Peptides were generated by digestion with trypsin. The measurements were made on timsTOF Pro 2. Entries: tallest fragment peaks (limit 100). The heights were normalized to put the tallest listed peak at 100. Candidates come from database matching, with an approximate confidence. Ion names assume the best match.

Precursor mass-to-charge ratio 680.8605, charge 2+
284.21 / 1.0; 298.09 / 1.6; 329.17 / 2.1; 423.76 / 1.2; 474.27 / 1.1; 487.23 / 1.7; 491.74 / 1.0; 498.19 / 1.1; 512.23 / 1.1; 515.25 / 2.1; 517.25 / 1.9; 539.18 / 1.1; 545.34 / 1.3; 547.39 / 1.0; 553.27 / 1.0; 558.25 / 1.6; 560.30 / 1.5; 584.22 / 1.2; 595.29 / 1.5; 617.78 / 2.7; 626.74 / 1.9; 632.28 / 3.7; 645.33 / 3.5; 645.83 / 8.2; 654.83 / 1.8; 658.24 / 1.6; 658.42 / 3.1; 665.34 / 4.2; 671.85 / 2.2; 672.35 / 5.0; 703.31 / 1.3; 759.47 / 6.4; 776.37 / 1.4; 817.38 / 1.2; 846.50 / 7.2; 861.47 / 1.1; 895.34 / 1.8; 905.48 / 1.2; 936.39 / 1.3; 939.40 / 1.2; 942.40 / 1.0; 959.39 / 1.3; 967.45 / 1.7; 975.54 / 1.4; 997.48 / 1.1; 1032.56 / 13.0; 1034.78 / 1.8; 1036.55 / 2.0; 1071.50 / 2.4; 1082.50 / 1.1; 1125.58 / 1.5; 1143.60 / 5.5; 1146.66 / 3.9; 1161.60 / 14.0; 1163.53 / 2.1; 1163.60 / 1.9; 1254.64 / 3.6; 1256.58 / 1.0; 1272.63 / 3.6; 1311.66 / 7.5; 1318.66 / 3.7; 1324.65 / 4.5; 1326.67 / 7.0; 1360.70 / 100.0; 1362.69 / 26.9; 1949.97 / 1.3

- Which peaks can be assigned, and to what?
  {"545.34": "y4", "658.42": "y5", "759.47": "y6", "846.50": "y7", "423.76": "y7++", "975.54": "y8", "1032.56": "y9", "1161.60": "y10", "645.33": "y11++", "1143.60": "y10-H2O", "1272.63": "y11-NH3", "584.22": "b6-H2O", "671.85": "precursor-H2O++", "672.35": "precursor-NH3++", "1360.70": "precursor"}

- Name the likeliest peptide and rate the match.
  AQEGESTLEIRK (99%)

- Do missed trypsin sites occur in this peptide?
  1, after R11.

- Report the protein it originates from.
  Transforming acidic coiled-coil-containing protein 2 (TACC2, O95359), residues 735 to 746.